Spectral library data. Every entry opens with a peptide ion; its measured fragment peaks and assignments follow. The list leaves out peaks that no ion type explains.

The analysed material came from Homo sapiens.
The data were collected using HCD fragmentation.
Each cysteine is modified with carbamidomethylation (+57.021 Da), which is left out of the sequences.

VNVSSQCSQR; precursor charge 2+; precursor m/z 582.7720
101.072	5	immonium Q
112.088	3	immonium R-NH3
158.093	4	y_1-NH3
159.113	2	int(VS-CO)
169.098	26	int(VS-H2O)
175.119	20	y_1
186.124	30	a_2
187.108	4	int(VS)
197.092	21	b_2-NH3
214.119	98	b_2
216.098	5	int(SQ)
283.140	2	int(NVS-H2O)
286.150	3	y_2-NH3
296.161	2	b_3-NH3
301.151	3	int(NVS)
303.180	4	y_2
313.187	7	b_3
373.185	3	y_3-NH3
376.128	2	int(SQC)
383.195	3	b_4-NH3
390.210	10	y_3
533.214	4	y_4-NH3
550.242	16	y_4
661.272	5	y_5-NH3
678.299	12	y_5
747.323	2	y_6-H2O
748.302	3	y_6-NH3
765.331	42	y_6
834.357	6	y_7-H2O
835.342	6	y_7-NH3
852.364	100	y_7
933.417	3	y_8-H2O
934.413	3	y_8-NH3
951.432	44	y_8
1048.447	3	y_9-NH3
1065.476	12	y_9
Confidence in the match: 90%

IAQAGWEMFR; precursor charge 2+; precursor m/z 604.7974
120.081	7	immonium F
157.134	39	a_2
175.119	14	y_1
185.129	15	b_2
200.102	10	int(AQ)
244.109	9	int(GW)
313.187	14	b_3
453.230	41	y_3
503.732	53	y_8-H2O++
582.273	47	y_4
768.348	16	y_5
825.374	100	y_6
896.408	71	y_7
1024.484	21	y_8
Confidence in the match: 99%

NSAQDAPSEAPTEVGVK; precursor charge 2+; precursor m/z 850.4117
101.071	17	immonium Q
102.055	6	immonium E
129.102	40	y_1-H2O
130.086	7	y_1-NH3
147.112	24	y_1
174.086	7	a_2
184.071	7	b_2-H2O
202.082	58	b_2
255.108	8	b_3-H2O
256.091	7	b_3-NH3
273.118	27	b_3
303.203	12	y_3
314.135	8	int(PSE)
315.129	35	int(AQD)
384.148	6	b_4-NH3
385.171	7	int(APSE)
402.269	15	y_4
499.178	8	b_5-NH3
587.239	6	b_6
729.413	54	y_7
800.451	24	y_8
1016.510	12	y_10
1113.574	100	y_11
1184.596	19	y_12
Confidence in the match: 99%

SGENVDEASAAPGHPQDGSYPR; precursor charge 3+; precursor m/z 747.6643
102.055	23	immonium E
110.071	39	immonium H
117.066	7	a_2
136.076	8	immonium Y
145.061	19	b_2
159.076	9	int(AS)
186.124	18	int(NV-CO)
187.071	10	int(GE)
212.103	11	int(ASA-H2O)
214.118	12	int(NV)
226.082	11	int(EN-H2O)
230.113	8	int(ASA)
244.092	18	int(EN)
245.076	15	int(DE)
255.145	13	y_2-NH3
272.172	10	y_2
274.103	20	b_3
292.140	22	int(PGH)
301.115	8	int(GEN)
316.114	11	int(DEA)
371.118	13	b_4-NH3
388.145	25	b_4
459.221	10	a_5
460.219	10	y_8++
470.186	15	b_5-NH3
487.213	14	b_5
528.748	9	y_9++
579.288	38	y_5
605.783	74	y_11++
641.302	18	y_12++
676.819	7	y_13++
677.322	7	y_13++ iso1
694.316	8	y_6
720.337	17	y_14++
755.854	10	y_15++
756.355	13	y_15++ iso1
820.377	7	y_16++
877.890	19	y_17++
919.426	100	y_8
1113.511	8	y_10
1210.559	58	y_11
1281.597	8	y_12
Confidence in the match: 99%

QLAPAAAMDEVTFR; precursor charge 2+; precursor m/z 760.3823
120.081	14	immonium F
169.097	19	int(AP)
175.119	13	y_1
225.122	11	b_2-NH3
240.134	20	int(APA)
242.150	43	b_2
311.173	9	int(APAA)
313.188	49	b_3
423.235	12	y_3
604.294	18	y_11++
751.372	38	p-H2O++
766.368	14	y_6
897.420	21	y_7
968.451	38	y_8
1039.493	40	y_9
1207.583	100	y_11
Confidence in the match: 99%